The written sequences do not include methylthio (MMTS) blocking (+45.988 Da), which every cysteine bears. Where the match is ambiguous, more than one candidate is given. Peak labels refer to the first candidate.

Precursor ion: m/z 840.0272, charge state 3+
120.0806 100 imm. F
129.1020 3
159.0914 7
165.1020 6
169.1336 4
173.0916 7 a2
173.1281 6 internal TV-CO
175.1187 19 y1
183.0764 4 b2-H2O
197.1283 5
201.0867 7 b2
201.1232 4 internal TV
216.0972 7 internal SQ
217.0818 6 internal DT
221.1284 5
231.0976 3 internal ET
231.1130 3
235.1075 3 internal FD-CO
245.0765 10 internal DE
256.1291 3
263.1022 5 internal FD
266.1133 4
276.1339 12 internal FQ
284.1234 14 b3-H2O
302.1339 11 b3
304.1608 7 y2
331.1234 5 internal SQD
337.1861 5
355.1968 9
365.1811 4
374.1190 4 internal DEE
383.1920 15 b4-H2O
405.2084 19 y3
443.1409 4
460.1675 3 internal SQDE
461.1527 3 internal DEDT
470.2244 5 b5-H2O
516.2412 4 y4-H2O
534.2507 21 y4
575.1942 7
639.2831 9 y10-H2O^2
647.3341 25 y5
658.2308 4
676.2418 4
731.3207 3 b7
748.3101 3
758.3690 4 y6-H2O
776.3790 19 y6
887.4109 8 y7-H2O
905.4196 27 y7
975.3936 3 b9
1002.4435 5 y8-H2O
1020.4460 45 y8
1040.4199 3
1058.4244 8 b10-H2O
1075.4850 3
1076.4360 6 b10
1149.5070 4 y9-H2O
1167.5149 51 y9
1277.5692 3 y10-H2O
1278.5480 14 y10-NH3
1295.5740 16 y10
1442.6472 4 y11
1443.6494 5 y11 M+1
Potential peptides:
1. EATVSQDEDTFQFDEELETER [very strong, 99%]
Modifications: none
Formula: C105H156N26O46
Mass error: -2.8 ppm
Explained intensity: 87%
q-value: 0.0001
Protein: HTH La-type RNA-binding domain-containing protein (AXG93_3932s1120, A0A176VHF9)
Protein positions: 816-836
Protein's organism: Marchantia polymorpha
Order not fixed by the main ion series: E1-A2, V4-D7, E8-D9

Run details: Organism: Marchantia polymorpha. Peptides were generated by digestion with trypsin. The instrument in this experiment was Orbitrap Exploris 480; ions were fragmented by HCD.